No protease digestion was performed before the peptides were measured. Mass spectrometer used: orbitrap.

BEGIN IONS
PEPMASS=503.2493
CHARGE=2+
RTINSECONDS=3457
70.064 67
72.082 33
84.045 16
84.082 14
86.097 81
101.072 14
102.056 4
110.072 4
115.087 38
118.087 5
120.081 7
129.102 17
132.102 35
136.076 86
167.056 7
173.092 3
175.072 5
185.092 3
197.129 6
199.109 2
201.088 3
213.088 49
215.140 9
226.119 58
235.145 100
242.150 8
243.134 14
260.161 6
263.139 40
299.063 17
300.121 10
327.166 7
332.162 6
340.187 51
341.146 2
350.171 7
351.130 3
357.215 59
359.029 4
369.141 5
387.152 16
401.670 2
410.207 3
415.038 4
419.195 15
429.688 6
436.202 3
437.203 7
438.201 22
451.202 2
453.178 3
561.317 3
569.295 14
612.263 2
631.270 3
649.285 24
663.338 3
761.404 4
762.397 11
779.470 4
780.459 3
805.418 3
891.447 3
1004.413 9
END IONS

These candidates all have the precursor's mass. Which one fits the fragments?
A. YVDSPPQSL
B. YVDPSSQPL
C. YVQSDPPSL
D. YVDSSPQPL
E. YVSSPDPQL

Best fit: E

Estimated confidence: confident
Fragment matches: 132.102 [y1], 260.161 [y2], 357.215 [y3], 569.295 [y5], 263.139 [b2], 350.171 [b3], 437.203 [b4], 649.285 [b6], 242.150 [y2-H2O], 243.134 [y2-NH3], 340.187 [y3-NH3], 332.162 [b3-H2O], 419.195 [b4-H2O], 631.270 [b6-H2O], 235.145 [a2], 175.072 [internal SS], 185.092 [internal SP], 213.088 [internal PD], 226.119 [internal PQ], 300.121 [internal SPD], 341.146 [internal DPQ], 387.152 [internal SSPD], 438.201 [internal PDPQ], 70.064 [Imm-P], 72.082 [Imm-V], 84.045 [Imm-Q-NH3], 86.097 [Imm-L/I], 101.072 [Imm-Q], 136.076 [Imm-Y]